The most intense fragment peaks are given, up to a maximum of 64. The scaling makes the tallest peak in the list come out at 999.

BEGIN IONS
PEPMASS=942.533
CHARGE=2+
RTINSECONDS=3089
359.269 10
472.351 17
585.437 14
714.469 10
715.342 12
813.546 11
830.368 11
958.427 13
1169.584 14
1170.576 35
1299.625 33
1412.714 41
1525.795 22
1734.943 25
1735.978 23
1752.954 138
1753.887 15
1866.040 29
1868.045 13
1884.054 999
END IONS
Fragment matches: 1884.054 prec+ | 1752.954 b16+ | 1412.714 b13+ | 1170.576 b11+ | 1299.625 b12+ | 1734.943 b16-H2O+ | 1525.795 b14+ | 472.351 y4+ | 585.437 y5+ | 958.427 b9+ | 715.342 b7+ | 813.546 y7+ | 830.368 b8+ | 359.269 y3+ | 714.469 y6+
Assignment: FPGENAVDQLVEIIKVL
Match confidence: high, 98%
Also possible: none found
Mods: none
Calculated monoisotopic mass: 1883.0404 Da
Bonds covered: 9 of 16
Precursor neutral mass: 1883.051 Da
Order not fixed by the main ion series: F1-V7, K15-V16

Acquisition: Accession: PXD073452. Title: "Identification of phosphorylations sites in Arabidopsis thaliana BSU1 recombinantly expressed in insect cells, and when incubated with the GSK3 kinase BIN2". Material from Arabidopsis thaliana was analysed. The study maps in vitro phosphorylation sites of the Arabidopsis phosphatase BSU1 (Kelch domain, phosphatase domain and full-length protein) expressed in baculovirus-infected insect cells. The proteins were analysed alone (control) or after incubation with the GSK3 kinase BIN2 expressed in E. coli, with ATP and MgCl2. Recombinant proteins run on SDS-PAGE, Coomassie-stained bands excised and digested with trypsin or chymotrypsin; nano-LC C18 reversed-phase separation with data-dependent MS/MS on a timsTOF Pro (PASEF) or Orbitrap Fusion (HCD, ion trap MS2). Protein digestion was performed with chymotrypsin.